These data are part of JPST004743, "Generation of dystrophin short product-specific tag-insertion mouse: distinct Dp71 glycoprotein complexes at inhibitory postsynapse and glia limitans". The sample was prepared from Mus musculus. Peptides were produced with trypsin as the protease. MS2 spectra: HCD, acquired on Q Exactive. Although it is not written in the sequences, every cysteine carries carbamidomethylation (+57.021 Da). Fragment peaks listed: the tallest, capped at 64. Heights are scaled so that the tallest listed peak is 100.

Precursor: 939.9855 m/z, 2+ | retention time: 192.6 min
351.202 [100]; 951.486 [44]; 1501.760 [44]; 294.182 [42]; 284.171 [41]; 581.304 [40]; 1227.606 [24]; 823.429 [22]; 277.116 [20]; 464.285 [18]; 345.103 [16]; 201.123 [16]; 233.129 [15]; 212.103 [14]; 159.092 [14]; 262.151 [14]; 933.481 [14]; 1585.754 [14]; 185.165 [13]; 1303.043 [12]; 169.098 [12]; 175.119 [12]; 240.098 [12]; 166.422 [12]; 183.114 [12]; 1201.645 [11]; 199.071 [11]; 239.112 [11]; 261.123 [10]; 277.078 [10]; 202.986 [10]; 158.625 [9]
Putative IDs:
1. (+27.99)-VRPAELEQFESTIGFK: 85%
Calculated mass: 1877.9523 Da; Precursor mass error: +2.2 ppm; Explained intensity: 56%; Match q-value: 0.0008; Source protein: Band 4.1-like protein 2 (Epb41l2, O70318); Position in protein: 452-467; Organism: Mus musculus; Observed mass: 1877.956 Da; Stretches of unproven order: V1-R2, P3-E5, L6-E7, F9-E10, S11-T12, F15-K16
Peak identities:
ion	m/z
y2	294.182
y3	351.202
y4	464.285
b2	284.171
b5	581.304
b7	823.429
b8	951.486
b10	1227.606
b8-H2O	933.481
int(PA)	169.098
int(FE)	277.116